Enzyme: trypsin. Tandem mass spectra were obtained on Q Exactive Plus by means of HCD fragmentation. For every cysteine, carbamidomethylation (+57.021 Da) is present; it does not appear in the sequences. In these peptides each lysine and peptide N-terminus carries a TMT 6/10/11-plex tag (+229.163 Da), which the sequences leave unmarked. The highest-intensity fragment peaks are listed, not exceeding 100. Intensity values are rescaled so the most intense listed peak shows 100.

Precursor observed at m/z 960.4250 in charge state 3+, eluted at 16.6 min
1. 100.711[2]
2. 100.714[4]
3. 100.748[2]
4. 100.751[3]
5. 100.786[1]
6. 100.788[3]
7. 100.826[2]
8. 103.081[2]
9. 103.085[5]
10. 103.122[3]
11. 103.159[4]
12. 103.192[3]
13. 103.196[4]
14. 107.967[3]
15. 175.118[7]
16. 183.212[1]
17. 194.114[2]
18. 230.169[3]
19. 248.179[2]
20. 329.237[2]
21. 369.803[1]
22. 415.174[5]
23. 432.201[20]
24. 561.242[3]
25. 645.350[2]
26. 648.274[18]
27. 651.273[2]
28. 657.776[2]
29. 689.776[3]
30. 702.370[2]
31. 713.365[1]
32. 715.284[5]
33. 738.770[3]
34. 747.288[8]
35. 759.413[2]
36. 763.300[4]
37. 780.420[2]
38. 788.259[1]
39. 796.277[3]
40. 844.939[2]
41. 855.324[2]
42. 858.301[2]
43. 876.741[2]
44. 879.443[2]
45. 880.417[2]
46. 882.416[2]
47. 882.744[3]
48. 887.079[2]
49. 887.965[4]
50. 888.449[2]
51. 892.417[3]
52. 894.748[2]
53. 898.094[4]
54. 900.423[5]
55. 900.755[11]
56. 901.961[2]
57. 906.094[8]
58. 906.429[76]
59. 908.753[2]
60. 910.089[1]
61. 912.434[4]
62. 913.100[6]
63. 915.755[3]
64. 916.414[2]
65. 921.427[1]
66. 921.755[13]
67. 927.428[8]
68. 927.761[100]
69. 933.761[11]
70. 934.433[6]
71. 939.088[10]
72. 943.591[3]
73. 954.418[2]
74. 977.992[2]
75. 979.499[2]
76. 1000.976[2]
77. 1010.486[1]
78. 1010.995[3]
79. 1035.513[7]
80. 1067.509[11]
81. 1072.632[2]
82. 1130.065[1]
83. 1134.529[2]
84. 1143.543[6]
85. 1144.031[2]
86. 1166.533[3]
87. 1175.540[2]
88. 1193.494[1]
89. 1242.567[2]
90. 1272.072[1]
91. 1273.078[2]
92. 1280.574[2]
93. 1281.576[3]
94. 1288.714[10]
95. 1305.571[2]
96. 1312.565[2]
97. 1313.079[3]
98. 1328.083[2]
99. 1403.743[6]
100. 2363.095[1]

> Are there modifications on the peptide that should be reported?
Yes, it is modified: oxidation on M12 and phosphorylation on S13.

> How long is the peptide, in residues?
It has 19 residues.

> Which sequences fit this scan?
VKQEETDDRENM[Oxidation]S[Phospho]DSEPCR
Estimated confidence: 99%
Not ruled out: none

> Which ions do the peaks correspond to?
175.12 -> y1+, 230.17 -> tag ion, 329.24 -> b1+, 415.17 -> y3-NH3+, 432.20 -> y3+, 561.24 -> y4+, 648.27 -> y5+, 689.78 -> y11-H3PO4++, 702.37 -> b8++, 738.77 -> y11++, 747.29 -> y12-H3PO4++, 763.30 -> y6+, 780.42 -> b9++, 796.28 -> y12++, 844.94 -> b10++, 855.32 -> y14-H3PO4++, 901.96 -> b11++, 927.76 -> precursor-H3PO4+++, 939.09 -> precursor-CH4SO+++, 943.59 -> b4+, 954.42 -> precursor-H2O+++, 1067.51 -> b14-H3PO4++, 1072.63 -> b5+, 1175.54 -> b16-H3PO4++, 1288.71 -> b7+, 1403.74 -> b8+

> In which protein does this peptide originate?
Uncharacterized protein LOC796475 (si:ch1073-454h17.1, F1QS77), residues 9 to 27.

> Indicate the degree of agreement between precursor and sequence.
The theoretical m/z is 960.4245, which gives an error of +0.5 ppm.

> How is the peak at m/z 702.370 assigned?
mz=702.370; ion=b8++; description=the first 8 residues (VKQEETDD), charge 2+

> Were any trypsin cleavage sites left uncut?
2, on the C-terminal side of K2 and R9.